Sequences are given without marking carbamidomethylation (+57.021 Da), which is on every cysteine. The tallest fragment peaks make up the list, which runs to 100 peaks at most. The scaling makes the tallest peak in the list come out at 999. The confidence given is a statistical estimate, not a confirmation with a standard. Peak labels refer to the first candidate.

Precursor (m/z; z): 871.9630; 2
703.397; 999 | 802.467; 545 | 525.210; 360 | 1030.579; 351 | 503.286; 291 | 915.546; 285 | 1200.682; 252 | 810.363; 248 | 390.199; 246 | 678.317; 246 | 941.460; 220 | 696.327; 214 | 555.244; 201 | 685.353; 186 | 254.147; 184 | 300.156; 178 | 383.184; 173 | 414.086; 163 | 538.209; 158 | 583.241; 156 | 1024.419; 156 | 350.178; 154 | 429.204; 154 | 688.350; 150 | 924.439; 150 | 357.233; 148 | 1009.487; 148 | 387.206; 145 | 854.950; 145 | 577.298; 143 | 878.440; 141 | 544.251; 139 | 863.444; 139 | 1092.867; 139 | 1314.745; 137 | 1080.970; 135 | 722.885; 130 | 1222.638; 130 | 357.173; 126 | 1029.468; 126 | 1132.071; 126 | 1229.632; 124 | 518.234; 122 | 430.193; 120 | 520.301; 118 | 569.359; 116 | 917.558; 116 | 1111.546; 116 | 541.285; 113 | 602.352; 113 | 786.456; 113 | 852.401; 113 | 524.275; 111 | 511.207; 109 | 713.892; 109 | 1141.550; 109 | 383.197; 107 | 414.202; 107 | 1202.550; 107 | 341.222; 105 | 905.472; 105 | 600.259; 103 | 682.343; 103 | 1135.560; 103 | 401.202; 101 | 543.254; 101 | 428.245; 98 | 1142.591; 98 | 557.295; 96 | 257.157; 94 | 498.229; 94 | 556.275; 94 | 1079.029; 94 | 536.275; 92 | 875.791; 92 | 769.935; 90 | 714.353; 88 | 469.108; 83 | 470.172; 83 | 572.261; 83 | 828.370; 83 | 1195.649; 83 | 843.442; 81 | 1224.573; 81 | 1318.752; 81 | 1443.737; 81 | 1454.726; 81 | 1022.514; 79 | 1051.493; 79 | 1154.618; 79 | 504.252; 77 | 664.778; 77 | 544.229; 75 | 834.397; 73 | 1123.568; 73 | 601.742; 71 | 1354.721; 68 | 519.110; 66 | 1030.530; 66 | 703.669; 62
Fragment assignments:
300.156,b3
390.199,y3
401.202,a4
414.202,int LENG
429.204,b4
503.286,y4
583.241,b6-NH3
600.259,b6
602.352,y5
696.327,b7-NH3
703.397,y6
769.935,y14-H2O++
802.467,y7
810.363,b8-H2O
828.370,b8
863.444,parent-NH3++
915.546,y8
924.439,b9-NH3
941.460,b9
1022.514,b10-H2O
1030.579,y9
1123.568,b11-H2O
1200.682,y11
1222.638,b12-H2O
1314.745,y12
Top candidate: ADLENGLDIVTVLNEK
How sure: confident
Mods: none; Precursor mass error: +0.9 ppm; Intensity explained: 38%; Cleavages seen: 11 of 15; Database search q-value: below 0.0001; Protein: Tyrosine--tRNA ligase (tyrS, A5FMI1); Residues: 358-373; Neutral mass: 1741.911 Da; Order taken from the database: A1-L3, N14-K16

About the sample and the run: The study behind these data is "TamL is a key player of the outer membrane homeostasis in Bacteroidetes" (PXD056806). The specimen is from Flavobacterium johnsoniae. The sample: medium: CYE medium. Proteolysis: trypsin. Data acquired on timsTOF Pro.